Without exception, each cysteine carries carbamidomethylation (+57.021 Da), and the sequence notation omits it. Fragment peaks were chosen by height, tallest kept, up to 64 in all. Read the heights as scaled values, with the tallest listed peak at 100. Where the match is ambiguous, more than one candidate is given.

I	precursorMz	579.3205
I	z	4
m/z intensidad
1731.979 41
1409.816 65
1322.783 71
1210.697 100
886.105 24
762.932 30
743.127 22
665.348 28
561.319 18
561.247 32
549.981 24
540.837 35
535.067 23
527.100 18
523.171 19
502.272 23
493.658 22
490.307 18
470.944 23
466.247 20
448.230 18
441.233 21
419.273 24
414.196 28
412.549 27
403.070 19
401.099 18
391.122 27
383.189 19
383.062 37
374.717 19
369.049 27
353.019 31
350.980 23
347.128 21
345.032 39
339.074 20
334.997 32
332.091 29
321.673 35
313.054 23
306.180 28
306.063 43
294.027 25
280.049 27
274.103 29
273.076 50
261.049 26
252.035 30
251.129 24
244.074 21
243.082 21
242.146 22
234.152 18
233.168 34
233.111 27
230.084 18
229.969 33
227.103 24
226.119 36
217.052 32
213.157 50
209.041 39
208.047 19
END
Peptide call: VLFVCTANSLETIPRPLLDR (0.90)
Calculated mass: 2313.2515 Da | Matched intensity: 10% | Bond coverage: 4 of 19 | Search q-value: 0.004 | Organism: Saccharomyces cerevisiae
Peak annotations:
490.307,y8++
540.837,y9++
1322.783,y11+
1409.816,y12+

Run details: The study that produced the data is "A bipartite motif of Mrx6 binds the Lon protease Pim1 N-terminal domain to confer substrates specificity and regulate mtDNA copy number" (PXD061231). Organism(s): Saccharomyces cerevisiae. The sample: material: mitochondria. Proteolytic enzyme: trypsin. Instrument | impact II. The software merged each recognised isotope cluster into one peak at charge 1.